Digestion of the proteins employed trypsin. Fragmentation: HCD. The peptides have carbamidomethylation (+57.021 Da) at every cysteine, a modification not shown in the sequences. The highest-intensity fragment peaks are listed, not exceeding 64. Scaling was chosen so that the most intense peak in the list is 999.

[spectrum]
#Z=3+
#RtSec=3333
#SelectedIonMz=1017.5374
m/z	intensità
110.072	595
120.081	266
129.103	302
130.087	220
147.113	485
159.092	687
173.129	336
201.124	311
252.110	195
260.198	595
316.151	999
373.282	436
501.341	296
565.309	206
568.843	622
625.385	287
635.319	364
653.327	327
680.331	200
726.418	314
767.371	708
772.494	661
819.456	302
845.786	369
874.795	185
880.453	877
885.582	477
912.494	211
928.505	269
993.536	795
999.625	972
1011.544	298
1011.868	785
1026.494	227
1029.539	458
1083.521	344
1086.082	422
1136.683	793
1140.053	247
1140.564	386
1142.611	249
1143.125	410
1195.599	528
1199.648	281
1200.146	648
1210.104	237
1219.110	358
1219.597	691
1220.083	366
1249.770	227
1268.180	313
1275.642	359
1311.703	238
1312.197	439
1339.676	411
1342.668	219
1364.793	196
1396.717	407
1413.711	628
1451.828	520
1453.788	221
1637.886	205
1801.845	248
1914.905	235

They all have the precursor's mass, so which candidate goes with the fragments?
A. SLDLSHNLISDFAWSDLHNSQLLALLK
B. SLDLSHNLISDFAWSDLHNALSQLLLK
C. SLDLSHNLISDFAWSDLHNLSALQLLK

The answer is C. Matching b and y ions: 35 for A, 36 for B and 40 for C.

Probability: 99%
Identified fragments: 147.113 -> y1, 260.198 -> y2, 373.282 -> y3, 501.341 -> y4, 772.494 -> y7, 885.582 -> y8, 999.625 -> y9, 1136.683 -> y10, 568.843 -> y10^2, 1249.770 -> y11, 625.385 -> y11^2, 1364.793 -> y12, 1451.828 -> y13, 726.418 -> y13^2, 1637.886 -> y14, 819.456 -> y14^2, 928.505 -> y16^2, 1029.539 -> y18^2, 1086.082 -> y19^2, 1142.611 -> y20^2, 1199.648 -> y21^2, 1268.180 -> y22^2, 1311.703 -> y23^2, 912.494 -> y24^3, 201.124 -> b2, 316.151 -> b3, 653.327 -> b6, 767.371 -> b7, 880.453 -> b8, 993.536 -> b9, 1195.599 -> b11, 1342.668 -> b12, 1413.711 -> b13, 1801.845 -> b16, 1914.905 -> b17, 1026.494 -> b18^2, 1083.521 -> b19^2, 1140.053 -> b20^2, 1219.110 -> b22^2, 1275.642 -> b23^2, 1339.676 -> b24^2, 129.103 -> y1-H2O, 130.087 -> y1-NH3, 635.319 -> b6-H2O, 1210.104 -> b22-H2O^2, 173.129 -> a2, 1011.544 -> parent-H2O^3, 1011.868 -> parent-NH3^3, 252.110 -> int HN, 110.072 -> H immonium, 120.081 -> F immonium, 159.092 -> W immonium, 1140.564 -> b20^2 M+1, 1200.146 -> y21^2 M+1, 1312.197 -> y23^2 M+1